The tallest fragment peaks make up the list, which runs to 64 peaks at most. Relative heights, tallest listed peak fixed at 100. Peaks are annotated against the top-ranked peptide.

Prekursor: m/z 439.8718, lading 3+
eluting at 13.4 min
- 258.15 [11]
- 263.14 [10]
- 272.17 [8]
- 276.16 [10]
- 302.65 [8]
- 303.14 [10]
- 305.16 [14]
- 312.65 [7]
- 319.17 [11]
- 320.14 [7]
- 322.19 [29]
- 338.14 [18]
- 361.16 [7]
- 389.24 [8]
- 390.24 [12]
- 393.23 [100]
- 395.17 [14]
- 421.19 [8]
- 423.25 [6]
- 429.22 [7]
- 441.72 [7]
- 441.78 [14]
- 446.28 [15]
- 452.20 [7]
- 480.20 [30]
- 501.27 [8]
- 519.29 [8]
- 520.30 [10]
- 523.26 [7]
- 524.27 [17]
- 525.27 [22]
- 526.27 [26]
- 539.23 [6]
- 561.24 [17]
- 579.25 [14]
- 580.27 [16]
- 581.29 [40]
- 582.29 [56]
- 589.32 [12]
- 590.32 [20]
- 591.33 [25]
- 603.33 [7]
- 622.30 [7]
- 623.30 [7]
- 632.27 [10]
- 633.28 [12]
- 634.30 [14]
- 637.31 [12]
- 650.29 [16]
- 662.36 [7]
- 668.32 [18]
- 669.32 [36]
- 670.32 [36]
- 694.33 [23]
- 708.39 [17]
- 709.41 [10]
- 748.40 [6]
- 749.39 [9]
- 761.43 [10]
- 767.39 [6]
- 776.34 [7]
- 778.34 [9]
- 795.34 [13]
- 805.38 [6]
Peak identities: {"y2 +FR": 322.19, "y3 +A": 393.23, "y4 +M": 524.27, "y5 +G": 581.29, "y6 +S": 668.32, "b3 +AEH": 338.14, "b4 +G": 395.17, "b6 +PS": 579.25, "b7 +A": 650.29, "y2-NH3": 305.16, "b3-H2O": 320.14, "b6-H2O": 561.24, "b9-H2O": 776.34, "a7": 622.30, "internal EHGP": 421.19}
Shortlist:
1. AEHGPSASGMAFR (very strong)
Elemental formula: C55H84N18O18S | Bonds covered: 8 of 12 | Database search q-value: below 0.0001 | Precursor neutral mass: 1316.594 Da
Probable co-eluting peptide: HGGGGGGFGGGGFGSR (3+, m/z 440.87): y3 319.17, b7 480.20, y5 523.26, y7 637.31, y8 694.33

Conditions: Sample origin: Myxococcus xanthus. Sample conditions: material: cells; treatment: biotin 100 µM and cephalexin 35 µg/ml; time: 4 h; medium: 1% CTT liquid medium; extract: streptavidin enrichment of biotinylated proteins, on-bead tryptic digest. Proteins were proteolysed with trypsin. Mass spectrometer Orbitrap Exploris 480, fragmentation HCD.